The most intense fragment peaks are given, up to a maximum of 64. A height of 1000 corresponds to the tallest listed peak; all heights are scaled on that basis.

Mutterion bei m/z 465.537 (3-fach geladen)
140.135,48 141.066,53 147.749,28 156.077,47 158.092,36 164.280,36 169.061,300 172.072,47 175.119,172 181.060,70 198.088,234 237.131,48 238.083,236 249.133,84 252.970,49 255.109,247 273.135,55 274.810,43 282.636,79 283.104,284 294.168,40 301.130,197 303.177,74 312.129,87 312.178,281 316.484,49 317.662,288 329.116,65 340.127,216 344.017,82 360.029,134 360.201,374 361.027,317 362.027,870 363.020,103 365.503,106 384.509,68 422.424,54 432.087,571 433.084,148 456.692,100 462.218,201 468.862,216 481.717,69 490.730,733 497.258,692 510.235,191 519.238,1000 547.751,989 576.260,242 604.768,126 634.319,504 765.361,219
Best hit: EGGGGGGGTMHHGGAR
Estimated confidence: almost certain, 99%
Calculated monoisotopic mass: 1393.5905 Da | Bonds covered: 12 of 15 | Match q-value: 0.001
Peak identities:
- 175.12: y1
- 303.18: y3
- 360.20: y4
- 497.26: y5
- 249.13: y5++
- 634.32: y6
- 317.66: y6++
- 765.36: y7
- 462.22: y9++
- 490.73: y10++
- 519.24: y11++
- 547.75: y12++
- 576.26: y13++
- 384.51: y13+++
- 604.77: y14++
- 158.09: y1-NH3
- 481.72: y10-H2O++
- 510.24: y11-H2O++
- 169.06: b2-H2O
- 283.10: b4-H2O
- 340.13: b5-H2O
- 172.07: int(GGG)

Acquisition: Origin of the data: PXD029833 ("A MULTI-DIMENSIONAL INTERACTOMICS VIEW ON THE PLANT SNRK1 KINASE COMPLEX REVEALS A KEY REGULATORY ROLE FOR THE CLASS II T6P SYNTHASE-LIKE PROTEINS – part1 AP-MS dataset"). In terms of species, the sample is from Arabidopsis thaliana. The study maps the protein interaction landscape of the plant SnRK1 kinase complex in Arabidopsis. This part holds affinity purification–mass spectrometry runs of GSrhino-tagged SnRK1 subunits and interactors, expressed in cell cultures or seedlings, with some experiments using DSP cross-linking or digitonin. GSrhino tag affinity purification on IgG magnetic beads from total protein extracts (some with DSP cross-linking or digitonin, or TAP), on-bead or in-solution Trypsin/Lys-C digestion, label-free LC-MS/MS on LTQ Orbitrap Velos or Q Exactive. The protein sample was treated with trypsin for digestion.